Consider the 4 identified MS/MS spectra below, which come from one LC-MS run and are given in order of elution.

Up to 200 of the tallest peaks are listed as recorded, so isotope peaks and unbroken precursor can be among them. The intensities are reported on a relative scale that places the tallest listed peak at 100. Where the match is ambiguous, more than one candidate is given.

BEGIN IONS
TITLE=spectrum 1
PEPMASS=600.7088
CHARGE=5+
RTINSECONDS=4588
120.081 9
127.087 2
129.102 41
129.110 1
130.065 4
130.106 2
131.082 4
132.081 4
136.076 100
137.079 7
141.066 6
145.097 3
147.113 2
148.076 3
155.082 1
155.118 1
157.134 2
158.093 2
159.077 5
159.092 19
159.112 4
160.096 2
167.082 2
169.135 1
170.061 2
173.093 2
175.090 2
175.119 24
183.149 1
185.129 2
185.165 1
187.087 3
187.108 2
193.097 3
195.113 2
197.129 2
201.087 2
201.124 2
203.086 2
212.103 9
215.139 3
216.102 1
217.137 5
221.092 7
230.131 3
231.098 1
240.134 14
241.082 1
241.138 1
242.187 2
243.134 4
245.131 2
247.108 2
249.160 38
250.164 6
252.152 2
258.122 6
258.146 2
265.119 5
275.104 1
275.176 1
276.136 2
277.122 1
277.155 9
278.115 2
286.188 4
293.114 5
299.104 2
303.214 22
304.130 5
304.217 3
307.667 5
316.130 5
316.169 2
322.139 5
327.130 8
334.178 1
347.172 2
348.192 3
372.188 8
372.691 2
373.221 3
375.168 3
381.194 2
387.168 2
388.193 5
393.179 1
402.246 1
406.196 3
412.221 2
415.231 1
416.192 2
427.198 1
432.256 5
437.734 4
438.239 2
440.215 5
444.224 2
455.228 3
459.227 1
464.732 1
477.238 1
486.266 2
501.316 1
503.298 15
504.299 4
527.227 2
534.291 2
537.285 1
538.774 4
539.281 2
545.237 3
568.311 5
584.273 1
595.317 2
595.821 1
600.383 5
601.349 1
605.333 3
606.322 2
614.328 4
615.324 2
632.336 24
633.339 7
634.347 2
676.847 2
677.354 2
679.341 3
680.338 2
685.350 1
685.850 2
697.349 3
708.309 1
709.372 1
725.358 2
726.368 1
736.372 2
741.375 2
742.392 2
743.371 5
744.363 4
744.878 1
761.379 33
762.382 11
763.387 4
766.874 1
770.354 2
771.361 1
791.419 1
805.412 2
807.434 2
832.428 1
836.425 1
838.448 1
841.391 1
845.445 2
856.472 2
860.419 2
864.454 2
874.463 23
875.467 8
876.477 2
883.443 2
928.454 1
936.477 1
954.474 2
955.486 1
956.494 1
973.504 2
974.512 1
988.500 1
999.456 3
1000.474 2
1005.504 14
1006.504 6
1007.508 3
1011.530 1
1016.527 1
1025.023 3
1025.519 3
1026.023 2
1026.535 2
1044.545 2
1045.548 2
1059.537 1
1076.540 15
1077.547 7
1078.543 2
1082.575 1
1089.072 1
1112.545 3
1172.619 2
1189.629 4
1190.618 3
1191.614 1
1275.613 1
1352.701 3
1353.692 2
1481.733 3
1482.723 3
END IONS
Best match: IYGTAWEKPNDLKEYLAMLEEAEKR with an M+2 precursor (confidence 0.99)
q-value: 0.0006
Measured neutral mass: 2998.508 Da (M+2 peak)
What each peak is:
136.076 imm(Y)
249.160 a2
761.379 y6
632.336 y5
175.119 y1
874.463 y7
303.214 y2
159.092 imm(W)
503.298 y4
1076.540 y9
240.134 internal-EK-H2O
1005.504 y8
762.382 y6 iso1
212.103 internal-PN
277.155 b2
327.130 internal-PND
372.188 y6-H2O++
875.467 y7 iso1
221.092 internal-YG
633.339 y5 iso1
137.079 imm(Y) iso1
1077.547 y9 iso1
1006.504 y8 iso1
258.122 internal-AW
141.066 internal-GT-H2O
250.164 a2 iso1
432.256 y3
304.130 internal-YGT-H2O
743.371 y6-H2O
265.119 internal-EY-CO
159.077 internal-GT
217.137 internal-ML-CO
440.215 internal-PNDL
293.114 internal-EY
316.130 internal-WE
568.311 internal-PNDLK
307.667 y5-H2O++
322.139 internal-YGT
131.082 internal-GT-CO
1189.629 y10
614.328 y5-H2O
504.299 y4 iso1
437.734 y7++
243.134 internal-LE
286.188 y2-NH3
763.387 y6 iso2
538.774 y9++
215.139 internal-LE-CO
406.196 internal-EYL
697.349 internal-PNDLKE
1481.733 y12
1025.023 y17++
1352.701 y11
1007.508 y8 iso2
1025.519 y17++ iso1
193.097 internal-YG-CO
145.097 internal-TA-CO
304.217 y2 iso1
348.192 internal-YLA
455.228 internal-KPND
175.090 internal-AM-CO
258.146 internal-EK
534.291 internal-LKEY
173.093 internal-TA
1078.543 y9 iso2
158.093 y1-NH3
438.239 y7++ iso1
539.281 y9++ iso1
387.168 internal-AWE
876.477 y7 iso2
203.086 internal-AM
160.096 imm(W) iso1
185.129 internal-LA
677.354 y11++ iso1
252.152 y4++
741.375 y12++
157.134 internal-LA-CO
634.347 y5 iso2
416.192 internal-GTAW
486.266 y4-NH3
316.169 b3-H2O
444.224 internal-WEK
242.187 internal-LK
805.412 y13++
381.194 y6++
245.131 internal-ML
372.691 y6-H2O++ iso1
595.317 y10++
1026.023 y17++ iso2
676.847 y11++
201.087 internal-EA
477.238 internal-EYLA
334.178 b3
275.104 internal-EY-H2O
988.500 b17-NH3++
241.138 internal-EK-H2O iso1
415.231 y3-NH3
595.821 y10++ iso1
155.082 internal-TA-H2O
1089.072 y18++
393.179 internal-YGTA
537.285 y13+++
1275.613 b11

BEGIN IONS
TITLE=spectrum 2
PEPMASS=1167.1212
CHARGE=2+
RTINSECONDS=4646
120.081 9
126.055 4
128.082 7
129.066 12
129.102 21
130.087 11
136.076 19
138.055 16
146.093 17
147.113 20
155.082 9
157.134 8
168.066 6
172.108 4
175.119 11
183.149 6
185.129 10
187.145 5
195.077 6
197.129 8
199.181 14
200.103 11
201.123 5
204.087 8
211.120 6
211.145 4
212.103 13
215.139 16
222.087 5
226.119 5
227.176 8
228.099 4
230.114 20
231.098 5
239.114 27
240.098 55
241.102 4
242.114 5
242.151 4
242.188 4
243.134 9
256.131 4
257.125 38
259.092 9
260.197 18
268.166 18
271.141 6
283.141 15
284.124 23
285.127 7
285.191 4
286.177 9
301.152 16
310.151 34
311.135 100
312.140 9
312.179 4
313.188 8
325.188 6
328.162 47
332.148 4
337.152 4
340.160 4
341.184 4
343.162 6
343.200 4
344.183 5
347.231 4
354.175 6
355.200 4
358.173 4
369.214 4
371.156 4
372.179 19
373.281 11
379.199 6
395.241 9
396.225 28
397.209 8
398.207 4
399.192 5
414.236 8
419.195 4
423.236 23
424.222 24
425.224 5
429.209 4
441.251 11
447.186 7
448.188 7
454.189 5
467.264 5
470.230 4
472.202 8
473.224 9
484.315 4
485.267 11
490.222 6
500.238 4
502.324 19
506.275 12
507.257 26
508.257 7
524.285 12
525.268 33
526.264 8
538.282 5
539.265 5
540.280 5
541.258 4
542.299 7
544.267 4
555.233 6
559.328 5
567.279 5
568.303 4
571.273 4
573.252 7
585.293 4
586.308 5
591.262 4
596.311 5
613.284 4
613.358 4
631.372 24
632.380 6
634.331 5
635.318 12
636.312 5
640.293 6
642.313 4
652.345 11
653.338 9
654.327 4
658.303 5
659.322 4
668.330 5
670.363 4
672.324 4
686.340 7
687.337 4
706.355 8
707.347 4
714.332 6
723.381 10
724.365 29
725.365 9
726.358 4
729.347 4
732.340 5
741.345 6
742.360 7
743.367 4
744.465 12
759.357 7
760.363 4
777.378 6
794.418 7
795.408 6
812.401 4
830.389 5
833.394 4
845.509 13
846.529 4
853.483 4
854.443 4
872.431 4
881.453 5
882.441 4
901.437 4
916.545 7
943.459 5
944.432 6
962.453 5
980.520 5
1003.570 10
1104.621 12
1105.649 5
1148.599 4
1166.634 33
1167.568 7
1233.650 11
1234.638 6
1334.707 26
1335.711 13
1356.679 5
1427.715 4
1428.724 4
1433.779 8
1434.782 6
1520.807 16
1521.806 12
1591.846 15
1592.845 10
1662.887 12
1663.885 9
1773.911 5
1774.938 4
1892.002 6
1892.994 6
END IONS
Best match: QQALTQAASVTETSATIEQ(deam)IIK with an M+1 precursor (confidence 0.90)
Measured neutral mass: 2332.228 Da (M+1 peak)
What each peak is:
311.135 b3-NH3
240.098 b2-NH3
328.162 b3
257.125 b2
310.151 b3-H2O
525.268 b5-NH3
724.365 b7-NH3
239.114 b2-H2O
1334.707 y12
424.222 b4-NH3
631.372 y5
423.236 b4-H2O
129.102 y1-H2O
230.114 internal-TQ
147.113 y1
372.179 internal-IEQ(deam)
502.324 y4
260.197 y2
268.166 internal-ALT-H2O
1520.807 y14
215.139 internal-LT
301.152 internal-TQA
1591.846 y15
283.141 internal-TQA-H2O
199.181 internal-II-CO
212.103 internal-TQ-H2O
845.509 y7
1335.711 y12 iso1
744.465 y6
1521.806 y14 iso1
1104.621 y10
524.285 b5-H2O
1662.887 y16
373.281 y3
652.345 b6-H2O
1233.650 y11
200.103 internal-QA
130.087 y1-NH3
441.251 b4
1003.570 y9
1592.845 y15 iso1
185.129 internal-AL
723.381 b7-H2O
312.140 b3-NH3 iso1
243.134 internal-IE
473.224 internal-TIEQ(deam)
653.338 b6-NH3
259.092 internal-EQ(deam)
1663.885 y16 iso1
725.365 b7-NH3 iso1
286.177 internal-ALT
313.188 internal-QAL
157.134 internal-AL-CO
1433.779 y13
197.129 internal-LT-H2O
227.176 internal-II
414.236 internal-QALT
542.299 b5
794.418 b8-H2O
916.545 y8
325.188 internal-LTQ-H2O
795.408 b8-NH3
271.141 internal-QAA
632.380 y5 iso1
1892.002 y18
1892.994 y18 iso1
1434.782 y13 iso1
425.224 b4-NH3 iso1
201.123 internal-VT
187.145 internal-LT-CO
231.098 internal-TE
1773.911 y17-NH3
881.453 b9-H2O
980.520 b10-H2O
344.183 internal-TIE
332.148 internal-TET
241.102 b2-NH3 iso1
670.363 b6
172.108 internal-QA-CO
343.200 internal-LTQ
358.173 internal-QAAS
484.315 y4-H2O
613.358 y5-H2O
882.441 b9-NH3
242.188 y2-H2O

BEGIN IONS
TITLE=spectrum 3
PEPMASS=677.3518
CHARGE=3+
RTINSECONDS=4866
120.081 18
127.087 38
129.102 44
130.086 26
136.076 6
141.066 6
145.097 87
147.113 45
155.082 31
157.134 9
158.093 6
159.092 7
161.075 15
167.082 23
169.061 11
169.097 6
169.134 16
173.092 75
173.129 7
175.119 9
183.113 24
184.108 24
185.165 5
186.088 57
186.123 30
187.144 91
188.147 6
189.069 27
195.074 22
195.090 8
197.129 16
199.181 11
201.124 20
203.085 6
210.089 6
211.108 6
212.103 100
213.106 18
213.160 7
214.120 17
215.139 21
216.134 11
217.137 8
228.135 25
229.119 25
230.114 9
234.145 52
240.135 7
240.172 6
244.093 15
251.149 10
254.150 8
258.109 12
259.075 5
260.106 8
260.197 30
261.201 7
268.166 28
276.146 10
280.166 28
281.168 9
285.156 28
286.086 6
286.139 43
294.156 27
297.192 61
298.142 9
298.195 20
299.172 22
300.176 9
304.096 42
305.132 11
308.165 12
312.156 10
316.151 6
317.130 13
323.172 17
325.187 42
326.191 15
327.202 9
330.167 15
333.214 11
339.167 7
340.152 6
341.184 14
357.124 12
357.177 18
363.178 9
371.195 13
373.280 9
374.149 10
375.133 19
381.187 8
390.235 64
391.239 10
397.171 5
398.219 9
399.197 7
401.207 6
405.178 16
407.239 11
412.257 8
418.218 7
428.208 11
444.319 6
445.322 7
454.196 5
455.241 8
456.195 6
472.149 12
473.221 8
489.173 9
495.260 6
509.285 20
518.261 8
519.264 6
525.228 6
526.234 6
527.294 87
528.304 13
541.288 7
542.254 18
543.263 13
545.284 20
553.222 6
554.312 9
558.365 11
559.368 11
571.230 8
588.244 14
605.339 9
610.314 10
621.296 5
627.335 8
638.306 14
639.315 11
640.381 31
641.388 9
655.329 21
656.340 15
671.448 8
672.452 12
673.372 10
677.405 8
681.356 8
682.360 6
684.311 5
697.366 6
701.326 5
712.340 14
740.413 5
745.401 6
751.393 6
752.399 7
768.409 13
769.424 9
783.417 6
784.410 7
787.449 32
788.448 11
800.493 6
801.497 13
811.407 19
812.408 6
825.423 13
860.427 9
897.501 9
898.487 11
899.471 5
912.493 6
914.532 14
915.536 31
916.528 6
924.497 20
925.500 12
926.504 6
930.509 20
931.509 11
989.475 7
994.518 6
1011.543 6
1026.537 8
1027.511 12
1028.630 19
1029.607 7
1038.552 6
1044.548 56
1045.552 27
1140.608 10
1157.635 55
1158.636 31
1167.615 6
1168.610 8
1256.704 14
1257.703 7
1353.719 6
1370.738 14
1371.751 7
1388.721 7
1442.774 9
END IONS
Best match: ATLDGMANVLNE(me)FLHGVSK (confidence 0.90)
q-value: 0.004
Measured neutral mass: 2029.034 Da
What each peak is:
145.097 a2
527.294 y5
173.092 b2
390.235 y4
1044.548 y9
1157.635 y10
234.145 y2
147.113 y1
129.102 y1-H2O
286.139 internal-LDG
304.096 internal-DGM
787.449 y7
1158.636 y10 iso1
640.381 y6
155.082 b2-H2O
268.166 b3-H2O
285.156 internal-ANV
1045.552 y9 iso1
294.156 internal-HGV
130.086 y1-NH3
930.509 y8
509.285 y5-H2O
375.133 internal-DGMA
120.081 imm(F)
405.178 internal-NE(me)F
330.167 internal-TLD
1370.738 y12
1256.704 y11
317.130 internal-MAN
371.195 internal-LNE(me)
407.239 internal-LHGV
333.214 y3
216.134 y2-H2O
931.509 y8 iso1
788.448 y7 iso1
391.239 y4 iso1
312.156 internal-TLD-H2O
1140.608 y10-NH3
374.149 internal-GMAN
398.219 internal-FLH
327.202 internal-NVL
641.388 y6 iso1
455.241 internal-FLHG
260.106 internal-GMA
381.187 internal-HGVS
518.261 internal-LNE(me)F
1026.537 y9-H2O
1257.703 y11 iso1
1371.751 y12 iso1
912.493 y8-H2O
401.207 b4
1353.719 y12-NH3

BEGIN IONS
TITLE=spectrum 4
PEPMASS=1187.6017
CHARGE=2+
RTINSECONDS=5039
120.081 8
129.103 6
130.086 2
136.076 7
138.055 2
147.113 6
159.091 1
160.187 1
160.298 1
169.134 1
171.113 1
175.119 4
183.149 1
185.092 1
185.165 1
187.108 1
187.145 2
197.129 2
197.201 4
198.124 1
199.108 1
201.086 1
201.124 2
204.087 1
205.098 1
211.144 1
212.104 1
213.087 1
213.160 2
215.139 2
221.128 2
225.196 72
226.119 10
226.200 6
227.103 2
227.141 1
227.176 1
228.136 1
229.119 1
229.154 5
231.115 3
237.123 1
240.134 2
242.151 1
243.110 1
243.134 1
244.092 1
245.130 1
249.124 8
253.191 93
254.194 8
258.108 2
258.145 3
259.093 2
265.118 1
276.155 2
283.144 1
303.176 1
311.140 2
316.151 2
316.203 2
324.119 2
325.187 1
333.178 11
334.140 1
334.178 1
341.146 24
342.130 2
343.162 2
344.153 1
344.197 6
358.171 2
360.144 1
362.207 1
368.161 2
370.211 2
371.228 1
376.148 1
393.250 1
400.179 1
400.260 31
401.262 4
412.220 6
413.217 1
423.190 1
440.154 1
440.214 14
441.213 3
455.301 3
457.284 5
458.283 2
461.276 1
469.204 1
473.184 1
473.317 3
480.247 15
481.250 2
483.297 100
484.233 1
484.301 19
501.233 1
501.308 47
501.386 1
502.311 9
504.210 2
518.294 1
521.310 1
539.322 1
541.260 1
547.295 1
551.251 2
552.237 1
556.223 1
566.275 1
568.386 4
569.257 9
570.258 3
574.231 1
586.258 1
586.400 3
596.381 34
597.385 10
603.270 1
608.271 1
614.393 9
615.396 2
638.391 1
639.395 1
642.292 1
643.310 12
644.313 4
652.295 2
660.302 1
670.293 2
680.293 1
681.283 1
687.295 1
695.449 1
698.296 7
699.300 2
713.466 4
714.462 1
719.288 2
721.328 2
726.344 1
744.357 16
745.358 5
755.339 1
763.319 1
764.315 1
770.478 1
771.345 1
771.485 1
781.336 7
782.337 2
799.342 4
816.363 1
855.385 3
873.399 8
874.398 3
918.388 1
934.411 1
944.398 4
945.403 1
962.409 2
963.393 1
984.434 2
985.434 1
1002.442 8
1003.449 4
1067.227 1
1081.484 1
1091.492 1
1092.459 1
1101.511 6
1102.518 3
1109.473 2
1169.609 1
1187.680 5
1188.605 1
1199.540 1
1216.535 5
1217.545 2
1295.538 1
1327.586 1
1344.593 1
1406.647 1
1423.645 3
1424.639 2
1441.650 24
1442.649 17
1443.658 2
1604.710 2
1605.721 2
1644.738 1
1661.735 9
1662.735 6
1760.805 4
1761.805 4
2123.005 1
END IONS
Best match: (+26)-IIFTIVGYPQDVEETYFGEK (confidence 0.90)
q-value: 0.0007
Measured neutral mass: 2373.189 Da
What each peak is:
483.297 b4-H2O
253.191 b2
225.196 a2
501.308 b4
596.381 b5-H2O
400.260 b3
1441.650 y12
341.146 internal-PQD
484.301 b4-H2O iso1
1442.649 y12 iso1
744.357 y6
480.247 y4
440.214 internal-PQDV
643.310 y5
333.178 y3
226.119 internal-PQ
597.385 b5-H2O iso1
569.257 internal-PQDVE
502.311 b4 iso1
614.393 b5
1661.735 y14
1002.442 y8
873.399 y7
249.124 internal-FT
254.194 b2 iso1
120.081 imm(F)
698.296 internal-PQDVEE
136.076 imm(Y)
1662.735 y14 iso1
344.197 internal-IFT-H2O
147.113 y1
226.200 a2 iso1
129.103 y1-H2O
1101.511 y9
745.358 y6 iso1
1216.535 y10
401.262 b3 iso1
1003.449 y8 iso1
1760.805 y15
644.313 y5 iso1
1761.805 y15 iso1
713.466 b6
231.115 internal-FT-H2O
1423.645 y12-H2O
1102.518 y9 iso1
874.398 y7 iso1
570.258 internal-PQDVE iso1
586.400 a5
855.385 y7-H2O
258.145 y2-H2O
1217.545 y10 iso1
215.139 internal-TI
1604.710 y13
615.396 b5 iso1
721.328 y12++
1424.639 y12-H2O iso1
197.129 internal-TI-H2O
1605.721 y13 iso1
130.086 y1-NH3
699.300 internal-PQDVEE iso1
504.210 internal-YPQD
276.155 y2
481.250 y4 iso1
368.161 internal-YFG
984.434 y8-H2O
187.145 internal-TI-CO
201.124 internal-VE-CO
343.162 internal-QDV
1443.658 y12 iso2
316.151 y3-NH3
259.093 internal-EE
213.160 internal-IV
342.130 internal-EET-H2O
221.128 internal-FT-CO
311.140 internal-YF
362.207 internal-IFT
334.140 internal-FGE
985.434 y8-H2O iso1
244.092 internal-QD
265.118 internal-TY
770.478 b7
283.144 internal-YF-CO
205.098 internal-FG
229.119 internal-VE
461.276 internal-FTIV
334.178 y3 iso1
237.123 internal-TY-CO
198.124 internal-PQ-CO
726.344 y6-H2O
695.449 b6-H2O
1344.593 y11
771.485 b7 iso1
371.228 internal-TIVG
185.165 internal-IV-CO
360.144 internal-EET

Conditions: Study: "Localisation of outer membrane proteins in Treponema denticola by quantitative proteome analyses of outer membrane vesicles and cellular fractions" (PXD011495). The sample originates from Treponema denticola ATCC 35405. Experimental condition: strain: ATCC 35405. Proteins were digested with trypsin. How were the spectra acquired? On Q Exactive, using HCD.